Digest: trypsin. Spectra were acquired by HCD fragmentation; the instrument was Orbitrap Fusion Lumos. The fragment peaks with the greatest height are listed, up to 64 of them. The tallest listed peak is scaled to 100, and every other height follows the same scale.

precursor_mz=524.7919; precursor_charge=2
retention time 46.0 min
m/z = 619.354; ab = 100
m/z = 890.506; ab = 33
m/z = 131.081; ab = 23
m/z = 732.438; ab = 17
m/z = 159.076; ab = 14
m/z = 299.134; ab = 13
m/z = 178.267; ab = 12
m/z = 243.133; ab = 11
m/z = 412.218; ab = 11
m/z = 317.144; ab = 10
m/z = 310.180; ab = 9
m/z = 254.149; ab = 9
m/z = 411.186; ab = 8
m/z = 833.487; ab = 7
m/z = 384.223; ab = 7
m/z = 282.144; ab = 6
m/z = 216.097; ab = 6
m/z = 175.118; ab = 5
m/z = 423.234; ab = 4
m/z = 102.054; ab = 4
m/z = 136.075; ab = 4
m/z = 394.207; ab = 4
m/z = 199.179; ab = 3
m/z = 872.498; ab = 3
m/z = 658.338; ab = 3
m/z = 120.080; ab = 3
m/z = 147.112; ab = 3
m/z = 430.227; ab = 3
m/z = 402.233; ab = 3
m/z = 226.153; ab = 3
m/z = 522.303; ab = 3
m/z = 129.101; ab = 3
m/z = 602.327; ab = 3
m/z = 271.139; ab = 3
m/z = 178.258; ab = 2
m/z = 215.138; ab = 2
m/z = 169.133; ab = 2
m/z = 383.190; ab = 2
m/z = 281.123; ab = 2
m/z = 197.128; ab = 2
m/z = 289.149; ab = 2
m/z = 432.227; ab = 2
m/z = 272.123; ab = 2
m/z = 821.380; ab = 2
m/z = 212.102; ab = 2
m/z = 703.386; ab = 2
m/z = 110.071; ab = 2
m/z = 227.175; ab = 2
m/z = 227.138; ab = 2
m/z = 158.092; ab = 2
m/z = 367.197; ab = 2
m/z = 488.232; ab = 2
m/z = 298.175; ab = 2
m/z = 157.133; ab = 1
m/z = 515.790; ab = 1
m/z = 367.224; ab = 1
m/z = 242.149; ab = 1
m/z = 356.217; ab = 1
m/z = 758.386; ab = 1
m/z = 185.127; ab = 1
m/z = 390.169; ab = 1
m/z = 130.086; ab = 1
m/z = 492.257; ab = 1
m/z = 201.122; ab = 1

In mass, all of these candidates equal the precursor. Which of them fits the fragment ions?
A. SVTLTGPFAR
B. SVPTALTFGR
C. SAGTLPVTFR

Choice C (SAGTLPVTFR). Matched b and y ions by option: 1 for A, 1 for B and 12 for C.

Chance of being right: 99%
Fragment matches:
| m/z | ion |
|---|---|
| 120.080 | imm. F |
| 131.081 | a2 |
| 158.092 | y1-NH3 |
| 159.076 | b2 |
| 169.133 | internal PV-CO |
| 175.118 | y1 |
| 197.128 | internal PV |
| 201.122 | internal VT |
| 215.138 | internal TL |
| 216.097 | b3 |
| 289.149 | a4 |
| 298.175 | internal PVT |
| 299.134 | b4-H2O |
| 310.180 | y5++ |
| 317.144 | b4 |
| 402.233 | a5 |
| 412.218 | b5-H2O |
| 423.234 | y3 |
| 430.227 | b5 |
| 515.790 | p-H2O++ |
| 522.303 | y4 |
| 602.327 | y5-NH3 |
| 619.354 | y5 |
| 732.438 | y6 |
| 833.487 | y7 |
| 872.498 | y8-H2O |
| 890.506 | y8 |